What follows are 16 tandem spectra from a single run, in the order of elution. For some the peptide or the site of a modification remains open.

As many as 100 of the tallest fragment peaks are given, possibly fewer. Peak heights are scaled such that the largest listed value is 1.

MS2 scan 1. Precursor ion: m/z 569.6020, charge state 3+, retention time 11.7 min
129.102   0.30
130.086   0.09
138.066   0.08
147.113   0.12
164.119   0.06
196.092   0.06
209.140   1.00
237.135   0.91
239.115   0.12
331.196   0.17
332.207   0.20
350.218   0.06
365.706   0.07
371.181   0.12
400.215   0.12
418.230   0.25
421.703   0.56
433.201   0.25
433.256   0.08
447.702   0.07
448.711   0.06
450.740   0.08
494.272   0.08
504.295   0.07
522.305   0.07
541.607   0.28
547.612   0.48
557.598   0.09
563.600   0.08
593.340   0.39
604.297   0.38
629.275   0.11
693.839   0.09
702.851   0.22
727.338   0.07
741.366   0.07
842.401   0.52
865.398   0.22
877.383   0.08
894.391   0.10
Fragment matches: none
Peptide call: unassigned

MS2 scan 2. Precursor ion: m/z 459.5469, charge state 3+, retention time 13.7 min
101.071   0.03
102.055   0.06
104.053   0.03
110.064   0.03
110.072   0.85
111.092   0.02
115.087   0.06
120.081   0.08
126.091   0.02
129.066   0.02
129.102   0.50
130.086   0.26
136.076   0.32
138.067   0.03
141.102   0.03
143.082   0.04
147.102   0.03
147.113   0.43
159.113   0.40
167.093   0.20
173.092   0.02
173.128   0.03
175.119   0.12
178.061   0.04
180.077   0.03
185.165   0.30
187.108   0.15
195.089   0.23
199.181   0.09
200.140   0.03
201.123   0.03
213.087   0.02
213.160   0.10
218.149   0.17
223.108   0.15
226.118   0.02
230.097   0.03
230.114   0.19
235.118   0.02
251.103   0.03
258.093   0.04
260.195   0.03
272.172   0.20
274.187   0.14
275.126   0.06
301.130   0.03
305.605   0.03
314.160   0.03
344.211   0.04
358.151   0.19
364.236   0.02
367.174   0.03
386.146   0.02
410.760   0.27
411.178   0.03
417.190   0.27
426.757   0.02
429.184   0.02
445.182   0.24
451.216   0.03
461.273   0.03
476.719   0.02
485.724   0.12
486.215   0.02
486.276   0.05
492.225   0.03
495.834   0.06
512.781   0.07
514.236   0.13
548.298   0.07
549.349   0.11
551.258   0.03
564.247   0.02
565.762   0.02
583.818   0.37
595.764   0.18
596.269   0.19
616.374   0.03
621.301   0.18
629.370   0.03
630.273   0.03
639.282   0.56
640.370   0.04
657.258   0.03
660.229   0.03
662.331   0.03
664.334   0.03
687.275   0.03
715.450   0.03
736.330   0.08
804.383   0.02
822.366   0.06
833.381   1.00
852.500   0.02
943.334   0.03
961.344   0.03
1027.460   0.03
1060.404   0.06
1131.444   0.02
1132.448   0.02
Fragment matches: none
Peptide call: none found

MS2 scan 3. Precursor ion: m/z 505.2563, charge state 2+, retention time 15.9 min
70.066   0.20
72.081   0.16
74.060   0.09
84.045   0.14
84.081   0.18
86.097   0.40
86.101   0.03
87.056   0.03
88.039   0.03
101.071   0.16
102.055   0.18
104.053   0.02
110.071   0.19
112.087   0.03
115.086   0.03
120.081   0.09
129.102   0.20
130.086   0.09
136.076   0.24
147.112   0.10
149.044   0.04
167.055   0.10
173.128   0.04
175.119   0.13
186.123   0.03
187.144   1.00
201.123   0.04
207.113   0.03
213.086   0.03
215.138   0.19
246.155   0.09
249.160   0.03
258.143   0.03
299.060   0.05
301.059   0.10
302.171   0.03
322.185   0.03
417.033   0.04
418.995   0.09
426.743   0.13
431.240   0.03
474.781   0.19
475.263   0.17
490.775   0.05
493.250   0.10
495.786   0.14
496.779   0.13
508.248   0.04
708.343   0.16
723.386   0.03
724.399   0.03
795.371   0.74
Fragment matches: 187.144 [a2]; 795.371 [y7]; 86.097 [Imm-L/I]; 215.138 [b2]; 708.343 [y6]; 101.071 [Imm-Q]; 84.045 [Imm-Q-NH3]; 175.119 [y1]; 493.250 [y4]; 120.081 [Imm-F]; 74.060 [a1]; 201.123 [int LS]; 173.128 [int LS-CO]; 87.056 [Imm-N]; 112.087 [Imm-R-NH3]; 302.171 [b3]; 322.185 [y2]
Peptide call: TLSSQGNFR (prob. 0.60)

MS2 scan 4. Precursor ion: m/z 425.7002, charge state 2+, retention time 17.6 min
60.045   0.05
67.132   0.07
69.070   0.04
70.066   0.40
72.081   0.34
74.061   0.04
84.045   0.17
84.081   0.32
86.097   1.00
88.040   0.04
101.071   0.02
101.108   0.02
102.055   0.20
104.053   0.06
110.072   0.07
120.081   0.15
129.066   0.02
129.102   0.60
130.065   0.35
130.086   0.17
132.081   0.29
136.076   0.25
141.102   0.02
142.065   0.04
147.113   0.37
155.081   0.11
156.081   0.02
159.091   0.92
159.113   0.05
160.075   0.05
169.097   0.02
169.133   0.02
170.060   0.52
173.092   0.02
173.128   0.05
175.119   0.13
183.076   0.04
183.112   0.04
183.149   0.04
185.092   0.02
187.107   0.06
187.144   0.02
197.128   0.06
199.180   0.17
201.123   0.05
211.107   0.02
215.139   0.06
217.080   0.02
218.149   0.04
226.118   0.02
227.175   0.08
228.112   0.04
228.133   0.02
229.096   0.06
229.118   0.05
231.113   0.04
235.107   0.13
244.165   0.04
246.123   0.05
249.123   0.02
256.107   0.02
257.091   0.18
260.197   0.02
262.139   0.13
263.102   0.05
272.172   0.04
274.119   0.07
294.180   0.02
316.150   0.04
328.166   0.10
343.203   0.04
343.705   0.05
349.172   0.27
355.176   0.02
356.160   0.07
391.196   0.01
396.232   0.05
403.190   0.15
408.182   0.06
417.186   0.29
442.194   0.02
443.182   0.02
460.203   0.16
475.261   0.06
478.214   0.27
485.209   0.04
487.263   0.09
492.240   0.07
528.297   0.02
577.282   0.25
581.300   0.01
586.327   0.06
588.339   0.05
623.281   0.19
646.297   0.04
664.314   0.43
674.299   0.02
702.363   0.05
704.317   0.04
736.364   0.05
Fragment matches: 159.091 [Imm-W]; 129.102 [y1-H2O]; 664.314 [y6]; 147.113 [y1]; 72.081 [Imm-V]; 84.081 [Imm-K-NH3]; 417.186 [parent-NH3 2+]; 349.172 [y3]; 478.214 [y4]; 577.282 [y5]; 102.055 [Imm-E]; 130.086 [y1-NH3]; 84.045 [Imm-E-H2O]; 460.203 [y4-H2O]; 262.139 [y2]; 274.119 [b2]; 246.123 [a2]; 60.045 [Imm-S]; 316.150 [int SVE]; 88.040 [Imm-D]; 646.297 [y6-H2O]; 256.107 [b2-H2O]; 355.176 [b3-H2O]; 101.108 [Imm-K]
Peptide call: WSVESDK (prob. 0.98)
Precursor error: -1.2 ppm | Order not fixed by the main ion series: none

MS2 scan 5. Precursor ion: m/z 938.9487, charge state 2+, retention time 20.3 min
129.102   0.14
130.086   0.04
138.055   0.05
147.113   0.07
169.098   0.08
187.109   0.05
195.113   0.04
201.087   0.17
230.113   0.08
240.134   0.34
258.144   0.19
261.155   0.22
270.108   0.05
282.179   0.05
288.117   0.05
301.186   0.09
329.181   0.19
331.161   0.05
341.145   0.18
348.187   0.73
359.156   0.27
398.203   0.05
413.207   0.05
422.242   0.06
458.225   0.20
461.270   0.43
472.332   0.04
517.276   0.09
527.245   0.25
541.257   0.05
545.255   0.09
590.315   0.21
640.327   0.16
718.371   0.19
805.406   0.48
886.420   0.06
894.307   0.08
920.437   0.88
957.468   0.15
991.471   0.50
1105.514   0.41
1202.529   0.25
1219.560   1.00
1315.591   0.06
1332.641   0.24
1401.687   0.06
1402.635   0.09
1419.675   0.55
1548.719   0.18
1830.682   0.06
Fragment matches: none
Peptide call: unassigned

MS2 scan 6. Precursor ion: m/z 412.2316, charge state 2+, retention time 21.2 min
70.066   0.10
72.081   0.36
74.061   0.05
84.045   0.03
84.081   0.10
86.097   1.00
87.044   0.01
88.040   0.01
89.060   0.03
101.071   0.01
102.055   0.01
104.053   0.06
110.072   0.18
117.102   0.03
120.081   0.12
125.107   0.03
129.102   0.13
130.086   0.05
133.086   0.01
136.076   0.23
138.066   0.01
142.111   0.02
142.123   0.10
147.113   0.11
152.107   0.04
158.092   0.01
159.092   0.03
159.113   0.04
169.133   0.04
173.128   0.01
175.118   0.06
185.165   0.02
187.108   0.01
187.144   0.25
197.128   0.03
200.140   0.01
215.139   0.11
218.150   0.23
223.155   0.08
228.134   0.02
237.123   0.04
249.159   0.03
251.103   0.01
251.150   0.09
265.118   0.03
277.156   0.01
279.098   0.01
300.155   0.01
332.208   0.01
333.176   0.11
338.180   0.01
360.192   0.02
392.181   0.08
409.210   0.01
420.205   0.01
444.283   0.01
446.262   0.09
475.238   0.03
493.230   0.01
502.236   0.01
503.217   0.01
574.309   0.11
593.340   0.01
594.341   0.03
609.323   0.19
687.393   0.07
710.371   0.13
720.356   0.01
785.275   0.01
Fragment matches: 86.097 [Imm-L/I]; 187.144 [a2]; 218.150 [y2]; 136.076 [Imm-Y]; 609.323 [y5]; 129.102 [y1-H2O]; 710.371 [y6]; 215.139 [b2]; 147.113 [y1]; 333.176 [y3]; 84.081 [Imm-K-NH3]; 446.262 [y4]; 392.181 [int YLD]; 130.086 [y1-NH3]; 74.061 [Imm-T]; 237.123 [int TY-CO]; 265.118 [int TY]; 249.159 [int YL-CO]; 197.128 [b2-H2O]; 360.192 [b3-H2O]; 200.140 [y2-H2O]; 493.230 [int TYLD]; 88.040 [Imm-D]; 300.155 [int LDA]; 277.156 [int YL]
Peptide call: LTYLDAK (prob. 0.95)
Precursor error: -0.1 ppm | Order not fixed by the main ion series: none

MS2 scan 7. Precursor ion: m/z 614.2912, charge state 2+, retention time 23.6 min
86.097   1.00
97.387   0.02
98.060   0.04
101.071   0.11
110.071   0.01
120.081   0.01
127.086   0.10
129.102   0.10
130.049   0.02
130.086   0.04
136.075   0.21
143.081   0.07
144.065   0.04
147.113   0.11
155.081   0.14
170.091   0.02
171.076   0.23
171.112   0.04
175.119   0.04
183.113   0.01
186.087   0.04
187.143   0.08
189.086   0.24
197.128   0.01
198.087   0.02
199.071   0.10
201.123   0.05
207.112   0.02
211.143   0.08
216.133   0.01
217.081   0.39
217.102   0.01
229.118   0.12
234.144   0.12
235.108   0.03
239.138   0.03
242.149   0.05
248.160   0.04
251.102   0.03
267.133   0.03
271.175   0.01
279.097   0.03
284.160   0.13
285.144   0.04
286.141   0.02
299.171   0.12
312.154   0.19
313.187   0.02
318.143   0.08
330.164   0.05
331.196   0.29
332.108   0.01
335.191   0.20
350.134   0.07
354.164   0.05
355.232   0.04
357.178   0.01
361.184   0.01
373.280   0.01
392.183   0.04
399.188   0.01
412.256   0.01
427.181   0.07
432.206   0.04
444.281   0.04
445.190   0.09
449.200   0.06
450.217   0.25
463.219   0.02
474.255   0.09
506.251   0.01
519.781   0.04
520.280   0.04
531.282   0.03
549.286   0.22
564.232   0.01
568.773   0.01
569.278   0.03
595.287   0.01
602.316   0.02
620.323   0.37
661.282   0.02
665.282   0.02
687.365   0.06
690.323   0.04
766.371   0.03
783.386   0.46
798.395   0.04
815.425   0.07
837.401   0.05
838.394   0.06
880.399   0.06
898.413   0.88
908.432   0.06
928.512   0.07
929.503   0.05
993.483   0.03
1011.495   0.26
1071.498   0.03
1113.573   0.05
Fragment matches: 86.097 [Imm-L/I]; 898.413 [y7]; 783.386 [y6]; 217.081 [b2]; 620.323 [y5]; 1011.495 [y8]; 189.086 [a2]; 136.075 [Imm-Y]; 312.154 [b3-H2O]; 234.144 [y2]; 229.118 [int DL]; 147.113 [y1]; 199.071 [b2-H2O]; 129.102 [y1-H2O]; 445.190 [b4]; 427.181 [b4-H2O]; 880.399 [y7-H2O]; 330.164 [b3]; 201.123 [int DL-CO]; 130.086 [y1-NH3]; 392.183 [int LDY]; 279.097 [int DY]; 993.483 [y8-H2O]; 251.102 [int DY-CO]; 602.316 [y5-H2O]; 216.133 [y2-H2O]; 506.251 [y8 2+]
Peptide call: TDLDYKEESK (prob. 0.75)

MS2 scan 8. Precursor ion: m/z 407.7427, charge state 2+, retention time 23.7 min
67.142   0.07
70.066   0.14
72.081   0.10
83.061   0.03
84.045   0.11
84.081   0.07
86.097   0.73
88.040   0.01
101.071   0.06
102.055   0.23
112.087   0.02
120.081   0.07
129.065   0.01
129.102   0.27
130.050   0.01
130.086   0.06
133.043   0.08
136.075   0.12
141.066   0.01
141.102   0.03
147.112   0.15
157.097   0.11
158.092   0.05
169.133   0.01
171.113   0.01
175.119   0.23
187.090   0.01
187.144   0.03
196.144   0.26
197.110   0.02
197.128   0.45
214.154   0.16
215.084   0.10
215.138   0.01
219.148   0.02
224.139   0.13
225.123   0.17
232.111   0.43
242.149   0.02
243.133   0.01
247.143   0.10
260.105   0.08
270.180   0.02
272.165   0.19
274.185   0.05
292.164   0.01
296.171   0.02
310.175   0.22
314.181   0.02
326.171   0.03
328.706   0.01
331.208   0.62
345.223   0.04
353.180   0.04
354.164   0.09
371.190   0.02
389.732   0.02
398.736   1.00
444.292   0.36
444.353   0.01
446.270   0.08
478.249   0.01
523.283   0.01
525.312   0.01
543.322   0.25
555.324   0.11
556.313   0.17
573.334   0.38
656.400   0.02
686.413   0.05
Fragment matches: 398.736 [parent-H2O 2+]; 86.097 [Imm-L/I]; 331.208 [y3]; 573.334 [y5]; 444.292 [y4]; 129.102 [int GV-CO]; 102.055 [Imm-E]; 175.119 [y1]; 556.313 [y5-NH3]; 225.123 [b2-NH3]; 214.154 [a2]; 224.139 [b2-H2O]; 555.324 [y5-H2O]; 157.097 [int GV]; 84.045 [Imm-E-H2O]; 72.081 [Imm-V]; 354.164 [b3-NH3]; 101.071 [a1]; 686.413 [y6]; 274.185 [y2]; 158.092 [y1-NH3]; 353.180 [b3-H2O]; 242.149 [b2]; 314.181 [y3-NH3]; 371.190 [b3]; 270.180 [int LGV]; 112.087 [Imm-R-NH3]; 215.138 [int LE-CO]; 523.283 [b5-H2O]; 243.133 [int LE]; 171.113 [int LG]
Peptide call: QLELGVR (prob. 0.95)
Precursor error: -0.0 ppm | Order not fixed by the main ion series: none

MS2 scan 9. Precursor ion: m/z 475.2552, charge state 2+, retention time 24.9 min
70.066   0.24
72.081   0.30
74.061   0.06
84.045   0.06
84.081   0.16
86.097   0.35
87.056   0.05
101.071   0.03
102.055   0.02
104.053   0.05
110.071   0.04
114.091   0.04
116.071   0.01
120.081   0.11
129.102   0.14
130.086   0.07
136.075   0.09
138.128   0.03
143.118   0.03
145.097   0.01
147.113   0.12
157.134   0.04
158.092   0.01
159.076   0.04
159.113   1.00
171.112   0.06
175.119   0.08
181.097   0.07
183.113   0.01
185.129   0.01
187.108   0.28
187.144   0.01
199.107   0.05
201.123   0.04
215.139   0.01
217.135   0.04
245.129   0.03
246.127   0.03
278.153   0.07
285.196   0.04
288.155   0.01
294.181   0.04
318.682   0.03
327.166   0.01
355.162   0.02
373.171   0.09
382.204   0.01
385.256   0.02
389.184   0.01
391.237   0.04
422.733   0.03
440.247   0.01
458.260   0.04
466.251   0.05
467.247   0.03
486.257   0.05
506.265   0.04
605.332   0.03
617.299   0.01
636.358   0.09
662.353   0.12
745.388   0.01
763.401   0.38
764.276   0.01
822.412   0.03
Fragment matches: 159.113 [a2]; 763.401 [y7]; 86.097 [Imm-L/I]; 72.081 [Imm-V]; 187.108 [b2]; 84.081 [Imm-K-NH3]; 129.102 [y1-H2O]; 147.113 [y1]; 662.353 [y6]; 373.171 [int TGVD]; 278.153 [y2]; 130.086 [y1-NH3]; 74.061 [Imm-T]; 104.053 [Imm-M]; 466.251 [parent-H2O 2+]; 391.237 [y3]; 506.265 [y4]; 201.123 [int VT]; 159.076 [int TG]; 605.332 [y5]; 422.733 [y8-H2O 2+]; 288.155 [b3]; 183.113 [int VT-H2O]; 745.388 [y7-H2O]; 327.166 [b4-H2O]; 382.204 [y7 2+]
Peptide call: SVTGVDIMK (prob. 0.99)
Precursor error: +0.9 ppm | Order not fixed by the main ion series: S1-V2

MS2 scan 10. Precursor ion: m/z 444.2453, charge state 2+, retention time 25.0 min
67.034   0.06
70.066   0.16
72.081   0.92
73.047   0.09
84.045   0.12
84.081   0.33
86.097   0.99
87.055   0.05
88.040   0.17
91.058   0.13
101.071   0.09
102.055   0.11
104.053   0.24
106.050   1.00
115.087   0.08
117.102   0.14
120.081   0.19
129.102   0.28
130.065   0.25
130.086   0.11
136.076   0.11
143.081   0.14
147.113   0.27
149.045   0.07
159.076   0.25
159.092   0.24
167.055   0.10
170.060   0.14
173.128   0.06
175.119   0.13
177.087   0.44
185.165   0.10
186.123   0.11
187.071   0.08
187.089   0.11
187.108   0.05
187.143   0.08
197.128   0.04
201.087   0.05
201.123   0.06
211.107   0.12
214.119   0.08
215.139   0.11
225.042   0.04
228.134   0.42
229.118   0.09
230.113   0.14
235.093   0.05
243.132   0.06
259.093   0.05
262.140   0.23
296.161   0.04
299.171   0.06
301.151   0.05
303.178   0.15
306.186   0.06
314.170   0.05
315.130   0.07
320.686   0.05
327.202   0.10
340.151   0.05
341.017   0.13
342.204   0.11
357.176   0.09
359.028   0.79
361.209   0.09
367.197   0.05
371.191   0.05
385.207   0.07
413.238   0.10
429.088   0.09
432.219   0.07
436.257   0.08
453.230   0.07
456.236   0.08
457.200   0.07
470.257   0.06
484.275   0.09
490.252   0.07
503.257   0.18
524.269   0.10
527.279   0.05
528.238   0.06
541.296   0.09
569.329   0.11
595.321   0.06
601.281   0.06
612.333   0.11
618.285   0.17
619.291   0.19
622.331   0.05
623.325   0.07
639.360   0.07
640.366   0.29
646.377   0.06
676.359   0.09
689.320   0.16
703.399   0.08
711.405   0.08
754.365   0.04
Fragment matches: none
Peptide call: not identified

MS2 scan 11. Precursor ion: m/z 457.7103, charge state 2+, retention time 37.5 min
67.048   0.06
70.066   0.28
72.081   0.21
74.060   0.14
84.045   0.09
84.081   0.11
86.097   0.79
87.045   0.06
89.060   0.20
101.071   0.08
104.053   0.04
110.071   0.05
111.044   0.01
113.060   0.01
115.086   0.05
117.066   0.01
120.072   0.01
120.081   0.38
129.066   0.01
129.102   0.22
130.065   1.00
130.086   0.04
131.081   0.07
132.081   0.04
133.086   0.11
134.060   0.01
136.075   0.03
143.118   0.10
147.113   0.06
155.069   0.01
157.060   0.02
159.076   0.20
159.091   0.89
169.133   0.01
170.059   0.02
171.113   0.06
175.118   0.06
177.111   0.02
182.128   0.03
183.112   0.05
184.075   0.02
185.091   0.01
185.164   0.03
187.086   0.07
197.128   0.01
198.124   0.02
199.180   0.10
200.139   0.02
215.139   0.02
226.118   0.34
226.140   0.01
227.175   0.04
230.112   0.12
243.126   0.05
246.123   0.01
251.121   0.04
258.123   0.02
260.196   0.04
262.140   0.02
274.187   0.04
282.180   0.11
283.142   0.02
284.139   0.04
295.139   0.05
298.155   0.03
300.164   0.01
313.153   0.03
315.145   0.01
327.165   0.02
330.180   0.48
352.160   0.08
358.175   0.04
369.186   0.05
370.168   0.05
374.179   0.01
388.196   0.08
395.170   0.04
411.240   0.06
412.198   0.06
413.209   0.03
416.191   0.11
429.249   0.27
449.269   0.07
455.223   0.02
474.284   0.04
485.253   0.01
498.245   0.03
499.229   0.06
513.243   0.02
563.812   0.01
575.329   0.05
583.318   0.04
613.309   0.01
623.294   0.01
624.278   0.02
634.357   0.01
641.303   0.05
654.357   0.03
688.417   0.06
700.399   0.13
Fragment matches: none
Peptide call: unassigned

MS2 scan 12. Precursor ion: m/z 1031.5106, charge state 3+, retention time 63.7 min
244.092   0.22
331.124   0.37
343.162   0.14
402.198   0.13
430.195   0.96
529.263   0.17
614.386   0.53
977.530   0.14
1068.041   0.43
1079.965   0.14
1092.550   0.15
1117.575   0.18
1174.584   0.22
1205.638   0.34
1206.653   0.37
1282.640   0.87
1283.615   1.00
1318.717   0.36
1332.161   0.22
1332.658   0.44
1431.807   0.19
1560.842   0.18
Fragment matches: none
Peptide call: unknown

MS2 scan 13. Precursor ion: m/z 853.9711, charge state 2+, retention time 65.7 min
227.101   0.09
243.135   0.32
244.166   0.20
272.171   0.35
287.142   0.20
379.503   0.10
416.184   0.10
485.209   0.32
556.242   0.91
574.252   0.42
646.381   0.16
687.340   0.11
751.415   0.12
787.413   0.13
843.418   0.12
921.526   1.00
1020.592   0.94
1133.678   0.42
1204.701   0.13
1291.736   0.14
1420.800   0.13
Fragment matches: none
Peptide call: no confident match

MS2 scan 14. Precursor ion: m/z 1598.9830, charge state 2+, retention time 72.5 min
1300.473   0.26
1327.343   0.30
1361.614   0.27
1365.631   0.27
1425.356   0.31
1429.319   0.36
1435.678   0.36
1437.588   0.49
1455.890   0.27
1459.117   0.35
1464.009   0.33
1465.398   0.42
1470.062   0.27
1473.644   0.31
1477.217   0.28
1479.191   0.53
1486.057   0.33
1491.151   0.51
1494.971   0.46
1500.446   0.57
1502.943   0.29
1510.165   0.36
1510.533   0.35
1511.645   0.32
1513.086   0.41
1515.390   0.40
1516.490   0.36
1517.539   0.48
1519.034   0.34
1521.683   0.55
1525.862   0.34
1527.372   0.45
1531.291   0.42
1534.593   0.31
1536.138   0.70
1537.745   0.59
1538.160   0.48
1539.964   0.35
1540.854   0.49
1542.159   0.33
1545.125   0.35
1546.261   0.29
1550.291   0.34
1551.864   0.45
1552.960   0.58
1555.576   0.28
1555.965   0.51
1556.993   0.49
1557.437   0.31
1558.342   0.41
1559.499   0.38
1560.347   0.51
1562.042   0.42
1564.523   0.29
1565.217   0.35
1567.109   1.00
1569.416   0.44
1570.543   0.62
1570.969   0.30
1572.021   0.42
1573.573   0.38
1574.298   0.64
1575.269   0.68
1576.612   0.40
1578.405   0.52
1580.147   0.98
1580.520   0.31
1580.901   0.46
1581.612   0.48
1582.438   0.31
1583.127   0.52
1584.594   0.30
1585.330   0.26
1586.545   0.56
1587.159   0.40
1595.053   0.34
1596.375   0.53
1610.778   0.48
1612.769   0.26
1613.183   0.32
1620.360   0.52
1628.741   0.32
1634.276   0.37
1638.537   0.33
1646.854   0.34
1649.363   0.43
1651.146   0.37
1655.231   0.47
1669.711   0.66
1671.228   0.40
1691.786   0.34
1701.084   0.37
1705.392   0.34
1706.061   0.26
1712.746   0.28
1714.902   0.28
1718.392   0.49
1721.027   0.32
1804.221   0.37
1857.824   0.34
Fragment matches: none
Peptide call: unidentified

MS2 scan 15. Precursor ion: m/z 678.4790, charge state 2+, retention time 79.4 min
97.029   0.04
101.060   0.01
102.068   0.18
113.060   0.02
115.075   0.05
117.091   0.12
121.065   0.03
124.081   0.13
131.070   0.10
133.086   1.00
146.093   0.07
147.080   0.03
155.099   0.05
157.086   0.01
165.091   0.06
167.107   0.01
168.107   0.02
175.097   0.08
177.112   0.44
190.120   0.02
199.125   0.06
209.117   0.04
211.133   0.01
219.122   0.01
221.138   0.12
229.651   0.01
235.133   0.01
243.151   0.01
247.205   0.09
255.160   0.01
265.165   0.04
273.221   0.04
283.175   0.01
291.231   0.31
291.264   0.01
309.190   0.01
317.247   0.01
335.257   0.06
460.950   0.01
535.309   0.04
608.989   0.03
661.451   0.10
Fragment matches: none
Peptide call: unknown

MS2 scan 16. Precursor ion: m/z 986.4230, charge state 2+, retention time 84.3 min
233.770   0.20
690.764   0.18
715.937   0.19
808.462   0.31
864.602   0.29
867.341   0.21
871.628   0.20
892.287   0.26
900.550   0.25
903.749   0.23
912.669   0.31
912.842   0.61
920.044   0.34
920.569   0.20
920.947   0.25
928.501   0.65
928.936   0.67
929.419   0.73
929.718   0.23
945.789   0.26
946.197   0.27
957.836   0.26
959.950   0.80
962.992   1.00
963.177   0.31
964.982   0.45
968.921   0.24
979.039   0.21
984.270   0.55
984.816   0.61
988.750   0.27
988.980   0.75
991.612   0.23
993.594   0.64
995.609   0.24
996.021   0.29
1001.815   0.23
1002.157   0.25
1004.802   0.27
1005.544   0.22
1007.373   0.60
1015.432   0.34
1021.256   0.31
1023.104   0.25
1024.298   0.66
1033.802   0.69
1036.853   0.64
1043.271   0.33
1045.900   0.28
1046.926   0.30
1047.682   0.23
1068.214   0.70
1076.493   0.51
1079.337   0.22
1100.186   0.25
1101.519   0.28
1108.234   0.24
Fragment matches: none
Peptide call: no peptide assigned

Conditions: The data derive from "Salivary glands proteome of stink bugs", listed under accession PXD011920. Salivary glands of four mature females per species dissected, sonicated in extraction buffer, centrifuged; reduced, alkylated, 2D Clean-Up Kit, in-solution trypsin digestion; nanoLC-ESI Q Exactive Plus, positive mode. The sample: material: salivary glands (mature females); extract: soluble protein, trypsin digest. The protein sample was treated with trypsin for digestion. MS instrument: Q Exactive Plus.